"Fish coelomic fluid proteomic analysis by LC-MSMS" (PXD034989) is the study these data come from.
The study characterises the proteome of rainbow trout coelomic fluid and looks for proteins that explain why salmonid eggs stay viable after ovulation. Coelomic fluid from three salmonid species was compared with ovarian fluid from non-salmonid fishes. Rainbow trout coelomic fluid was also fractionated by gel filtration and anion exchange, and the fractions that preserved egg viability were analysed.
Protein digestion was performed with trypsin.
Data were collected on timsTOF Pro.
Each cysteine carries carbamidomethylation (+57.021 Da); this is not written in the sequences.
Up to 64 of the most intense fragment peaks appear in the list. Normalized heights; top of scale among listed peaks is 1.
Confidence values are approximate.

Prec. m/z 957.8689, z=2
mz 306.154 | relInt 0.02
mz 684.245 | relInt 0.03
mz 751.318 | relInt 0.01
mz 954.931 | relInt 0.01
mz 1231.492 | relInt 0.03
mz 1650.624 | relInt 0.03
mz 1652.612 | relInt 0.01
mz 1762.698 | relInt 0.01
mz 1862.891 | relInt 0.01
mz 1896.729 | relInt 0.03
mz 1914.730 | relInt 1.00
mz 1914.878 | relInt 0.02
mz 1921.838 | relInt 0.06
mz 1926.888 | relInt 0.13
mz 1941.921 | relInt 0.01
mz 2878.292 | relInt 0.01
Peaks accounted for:
306.15  y_2 +MR
751.32  y_7
1231.49  y_11
1650.62  y_14 +CVC
684.25  b_5
1914.73  precursor
Proposed peptide: YTCVCPDHMAMGADMR (probable)
Modifications: only the fixed ones; Chemical formula: C76H119N23O25S5; Precursor mass error: -6.2 ppm; Explained intensity: 79%; Bond coverage: 4 of 15; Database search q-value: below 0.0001; Protein: Low-density lipoprotein receptor-like (ldlrb, A0A8D0DDB6); Location: 701-716; Precursor neutral mass: 1913.723 Da; Order taken from the database: Y1-T2, C3-C5, P6-M9, A10-D14, M15-R16